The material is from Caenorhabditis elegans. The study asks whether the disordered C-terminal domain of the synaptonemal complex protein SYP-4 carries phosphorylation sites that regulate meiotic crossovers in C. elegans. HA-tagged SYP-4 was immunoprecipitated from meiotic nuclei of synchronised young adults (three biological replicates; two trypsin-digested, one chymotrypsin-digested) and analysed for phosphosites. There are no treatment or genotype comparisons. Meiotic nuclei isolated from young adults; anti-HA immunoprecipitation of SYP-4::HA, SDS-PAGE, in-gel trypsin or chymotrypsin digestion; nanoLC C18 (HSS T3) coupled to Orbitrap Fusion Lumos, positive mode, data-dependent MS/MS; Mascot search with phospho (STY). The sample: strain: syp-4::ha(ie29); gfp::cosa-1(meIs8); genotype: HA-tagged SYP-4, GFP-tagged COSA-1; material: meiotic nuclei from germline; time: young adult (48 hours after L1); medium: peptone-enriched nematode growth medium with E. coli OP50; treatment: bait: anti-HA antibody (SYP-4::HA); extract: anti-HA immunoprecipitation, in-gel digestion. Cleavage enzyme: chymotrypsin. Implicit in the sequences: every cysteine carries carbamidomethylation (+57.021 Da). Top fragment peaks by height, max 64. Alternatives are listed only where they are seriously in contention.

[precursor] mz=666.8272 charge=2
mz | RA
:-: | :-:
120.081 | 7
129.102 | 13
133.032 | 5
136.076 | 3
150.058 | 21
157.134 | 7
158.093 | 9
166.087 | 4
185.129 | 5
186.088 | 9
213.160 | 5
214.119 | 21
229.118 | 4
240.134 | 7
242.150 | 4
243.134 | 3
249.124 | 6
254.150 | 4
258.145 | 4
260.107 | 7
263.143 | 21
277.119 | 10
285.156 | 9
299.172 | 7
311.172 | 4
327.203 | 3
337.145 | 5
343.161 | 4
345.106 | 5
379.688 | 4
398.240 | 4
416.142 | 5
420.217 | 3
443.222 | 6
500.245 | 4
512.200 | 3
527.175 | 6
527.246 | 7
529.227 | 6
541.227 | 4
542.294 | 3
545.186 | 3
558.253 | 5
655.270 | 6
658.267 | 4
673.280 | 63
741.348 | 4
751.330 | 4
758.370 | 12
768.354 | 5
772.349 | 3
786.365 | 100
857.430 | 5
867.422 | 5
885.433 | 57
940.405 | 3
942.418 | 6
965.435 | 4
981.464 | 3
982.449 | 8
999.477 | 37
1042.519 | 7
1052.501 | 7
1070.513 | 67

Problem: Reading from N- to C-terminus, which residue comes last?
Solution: M (methionine).

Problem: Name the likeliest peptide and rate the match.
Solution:
  KEADNDIVNAIM | 0.99

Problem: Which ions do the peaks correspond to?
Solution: y1 at 150.058 | y2 at 263.143 | b2 at 258.145 | b5 at 558.253 | b6 at 673.280 | b6^2 at 337.145 | b7 at 786.365 | b8 at 885.433 | b8^2 at 443.222 | b9 at 999.477 | b9^2 at 500.245 | b10 at 1070.513 | y7-NH3 at 758.370 | b2-H2O at 240.134 | b3-H2O at 311.172 | b5-NH3 at 541.227 | b6-H2O at 655.270 | b7-H2O at 768.354 | b8-H2O at 867.422 | b9-H2O at 981.464 | b9-NH3 at 982.449 | b10-H2O at 1052.501 | b10-NH3^2 at 527.246 | a10 at 1042.519 | internal-AI-CO at 157.134 | internal-NA-CO at 158.093 | internal-AI at 185.129 | internal-NA at 186.088 | internal-IV at 213.160 | internal-VN at 214.119 | internal-DI at 229.118 | internal-VNA at 285.156 | internal-NAI at 299.172 | internal-IVN at 327.203 | internal-NDI at 343.161 | internal-DND at 345.106 | internal-IVNA at 398.240 | internal-ADND at 416.142